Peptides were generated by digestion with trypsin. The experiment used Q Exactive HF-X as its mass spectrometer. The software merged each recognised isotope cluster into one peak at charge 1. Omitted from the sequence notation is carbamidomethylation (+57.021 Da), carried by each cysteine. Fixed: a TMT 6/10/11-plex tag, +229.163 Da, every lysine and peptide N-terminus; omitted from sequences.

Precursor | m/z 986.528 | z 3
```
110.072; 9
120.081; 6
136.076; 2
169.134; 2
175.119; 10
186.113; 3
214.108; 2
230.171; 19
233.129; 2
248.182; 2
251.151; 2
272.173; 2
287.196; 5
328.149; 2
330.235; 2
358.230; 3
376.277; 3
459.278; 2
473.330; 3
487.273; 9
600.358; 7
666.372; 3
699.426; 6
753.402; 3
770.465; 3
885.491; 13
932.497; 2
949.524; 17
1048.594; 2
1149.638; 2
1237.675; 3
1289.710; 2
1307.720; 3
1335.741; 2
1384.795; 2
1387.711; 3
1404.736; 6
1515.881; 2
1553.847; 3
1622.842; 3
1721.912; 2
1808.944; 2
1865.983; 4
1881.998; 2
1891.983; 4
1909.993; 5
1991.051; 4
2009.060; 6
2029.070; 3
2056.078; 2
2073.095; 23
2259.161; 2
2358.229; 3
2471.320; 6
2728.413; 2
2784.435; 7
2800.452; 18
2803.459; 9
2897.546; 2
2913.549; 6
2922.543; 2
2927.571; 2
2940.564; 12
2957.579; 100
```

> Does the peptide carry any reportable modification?
No, none.

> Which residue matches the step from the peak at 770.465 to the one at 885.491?
Measured gap 115.026 versus residue mass 115.027: a match to aspartate (D).

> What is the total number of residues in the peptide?
26 residues.

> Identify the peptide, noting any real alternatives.
GAEIVADTFRDFAVSTVPVSGPSHLR
Probability correct: 99%

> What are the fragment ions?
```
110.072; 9 [Imm-H]
120.081; 6 [Imm-F]
136.076; 2 [?]
169.134; 2 [?]
175.119; 10 [y_1]
186.113; 3 [?]
214.108; 2 [?]
230.171; 19 [tag ion]
233.129; 2 [?]
248.182; 2 [?]
251.151; 2 [int HL]
272.173; 2 [?]
287.196; 5 [b_1]
328.149; 2 [?]
330.235; 2 [a_2]
358.230; 3 [b_2]
376.277; 3 [?]
459.278; 2 [a_3]
473.330; 3 [?]
487.273; 9 [b_3]
600.358; 7 [b_4]
666.372; 3 [y_6]
699.426; 6 [b_5]
753.402; 3 [y_7]
770.465; 3 [b_6]
885.491; 13 [b_7]
932.497; 2 [y_9-NH3]
949.524; 17 [y_9]
1048.594; 2 [y_10]
1149.638; 2 [y_11]
1237.675; 3 [?]
1289.710; 2 [b_10]
1307.720; 3 [?]
1335.741; 2 [y_13]
1384.795; 2 [?]
1387.711; 3 [b_11-NH3]
1404.736; 6 [b_11]
1515.881; 2 [?]
1553.847; 3 [y_15]
1622.842; 3 [b_13]
1721.912; 2 [b_14]
1808.944; 2 [b_15]
1865.983; 4 [?]
1881.998; 2 [a_16]
1891.983; 4 [b_16-H2O]
1909.993; 5 [b_16]
1991.051; 4 [b_17-H2O]
2009.060; 6 [b_17]
2029.070; 3 [?]
2056.078; 2 [y_19-NH3]
2073.095; 23 [y_19]
2259.161; 2 [y_21]
2358.229; 3 [y_22]
2471.320; 6 [y_23]
2728.413; 2 [?]
2784.435; 7 [?]
2800.452; 18 [?]
2803.459; 9 [?]
2897.546; 2 [?]
2913.549; 6 [?]
2922.543; 2 [?]
2927.571; 2 [?]
2940.564; 12 [?]
2957.579; 100 [precursor]
```

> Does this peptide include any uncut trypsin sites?
Yes; the enzyme missed 1, after R10.

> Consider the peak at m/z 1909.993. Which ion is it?
m/z 1909.993 is assigned as b_16, that is, the first 16 residues (GAEIVADTFRDFAVST), charge 1+.